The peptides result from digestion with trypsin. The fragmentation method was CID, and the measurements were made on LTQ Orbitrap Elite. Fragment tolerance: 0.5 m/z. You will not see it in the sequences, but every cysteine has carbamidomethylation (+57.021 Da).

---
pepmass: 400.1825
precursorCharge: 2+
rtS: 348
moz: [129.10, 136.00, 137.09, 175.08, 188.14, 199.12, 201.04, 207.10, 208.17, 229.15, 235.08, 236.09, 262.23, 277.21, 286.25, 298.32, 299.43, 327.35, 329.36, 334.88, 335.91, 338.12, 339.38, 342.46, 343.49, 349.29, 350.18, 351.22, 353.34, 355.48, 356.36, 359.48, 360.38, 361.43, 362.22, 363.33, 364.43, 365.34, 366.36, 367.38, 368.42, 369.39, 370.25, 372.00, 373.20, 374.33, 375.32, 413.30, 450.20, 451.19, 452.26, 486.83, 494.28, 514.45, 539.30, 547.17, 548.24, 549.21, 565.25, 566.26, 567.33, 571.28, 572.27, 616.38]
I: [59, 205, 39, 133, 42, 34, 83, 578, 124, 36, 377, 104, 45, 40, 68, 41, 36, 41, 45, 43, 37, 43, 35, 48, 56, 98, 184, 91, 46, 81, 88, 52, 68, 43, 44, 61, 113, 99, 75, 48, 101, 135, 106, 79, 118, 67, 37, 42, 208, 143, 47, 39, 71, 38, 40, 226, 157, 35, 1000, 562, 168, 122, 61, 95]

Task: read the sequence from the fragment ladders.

Since the precursor at m/z 400.1825 has charge 2+, its neutral mass is 798.350 Da.

y-ion series, C-terminus onward, starting at 19.018 (water plus a proton):
y1 175.08: +156.06 = R
y2 262.23: +87.15 = S
y3 349.29: +87.06 = S
y4 450.20: +100.91 = T
y5 565.25: +115.05 = D
Gap from the last y ion to MH+: 234.11 = tentatively A + Y, or F + S, or H + P, or M(+15.99) + S, order unknown

The b ions, taken from the N-terminus, build up from a proton (1.007):
b2 235.08: +234.07 = tentatively A + Y, or F + S, or H + P, or M(+15.99) + S, order unknown
b3 350.18: +115.10 = D

The steps fix [234.07 Da]DTSSR, where a mass stands for residues that they leave open.

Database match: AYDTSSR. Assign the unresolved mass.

AY accounts for the 234.07 gap (calc. 234.100).
Peptide mass: 798.351 Da (calculated).

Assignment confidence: 99%
Labelled peaks: {"136.00": "imm. Y", "175.08": "y1", "207.10": "a2", "235.08": "b2", "262.23": "y2", "349.29": "y3", "350.18": "b3", "450.20": "y4", "565.25": "y5"}